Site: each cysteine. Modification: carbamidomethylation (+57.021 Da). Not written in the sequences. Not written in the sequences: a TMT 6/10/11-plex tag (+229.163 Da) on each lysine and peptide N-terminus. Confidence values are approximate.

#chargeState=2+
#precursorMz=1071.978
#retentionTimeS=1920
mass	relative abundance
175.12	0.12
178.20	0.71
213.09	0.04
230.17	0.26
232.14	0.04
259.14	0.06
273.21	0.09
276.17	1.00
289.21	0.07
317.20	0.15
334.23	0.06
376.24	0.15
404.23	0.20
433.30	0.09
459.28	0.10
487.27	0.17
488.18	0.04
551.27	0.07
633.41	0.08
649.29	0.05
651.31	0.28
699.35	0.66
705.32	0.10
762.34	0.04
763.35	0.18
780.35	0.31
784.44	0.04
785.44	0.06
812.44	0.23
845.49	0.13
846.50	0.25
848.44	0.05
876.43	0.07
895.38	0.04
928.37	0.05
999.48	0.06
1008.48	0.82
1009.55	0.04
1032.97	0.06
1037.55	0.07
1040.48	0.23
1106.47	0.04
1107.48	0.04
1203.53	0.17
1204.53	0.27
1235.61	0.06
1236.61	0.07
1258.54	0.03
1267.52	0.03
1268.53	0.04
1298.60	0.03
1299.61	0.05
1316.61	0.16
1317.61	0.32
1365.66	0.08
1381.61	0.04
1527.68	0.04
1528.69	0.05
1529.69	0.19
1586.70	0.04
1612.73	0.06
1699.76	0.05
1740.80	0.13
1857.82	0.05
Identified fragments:
- y2, 276.17
- b5-CH4SO, 699.35
- y6, 780.35
- y5, 651.31
- cleaved tag, 230.17
- b6-CH4SO, 812.44
- b2, 404.23
- b5, 763.35
- b3-CH4SO, 487.27
- y11-CH4SO, 1203.53
- y12-CH4SO, 1316.61
- b1, 317.20
- a2, 376.24
- y1, 175.12
- b6, 876.43
- b9-CH4SO, 1037.55
- b3, 551.27
- a1, 289.21
- y2-NH3, 259.14
- b11-CH4SO, 1299.61
- y14-CH4SO, 1528.69
- a6, 848.44
- y6-H2O, 762.34
- y10-CH4SO 13C, 1107.48
- y7, 895.38
- y11 13C, 1268.53
- int. PGAM[+15.9949]D, 488.18
- y10-CH4SO, 1106.47
- y11, 1267.52
Top hit: SSM[+15.9949]PDLPGAM[+15.9949]DEPYDTR (prob. 0.99)
Modifications: oxidation on M3 and oxidation on M10
Calculated mass: 2141.9448 Da
Share of listed intensity explained: 51%
Bonds covered: 10 of 16
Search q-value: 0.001
Protein match: Kynurenine--oxoglutarate transaminase 1 (Kyat1, Q8BTY1)
Taxon: Mus musculus
Precursor neutral mass: 2141.941 Da

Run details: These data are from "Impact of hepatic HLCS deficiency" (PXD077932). Biological source: Mus musculus. The proteins underwent trypsin digestion. The fragmentation method was HCD, and the measurements were made on Orbitrap Fusion Lumos.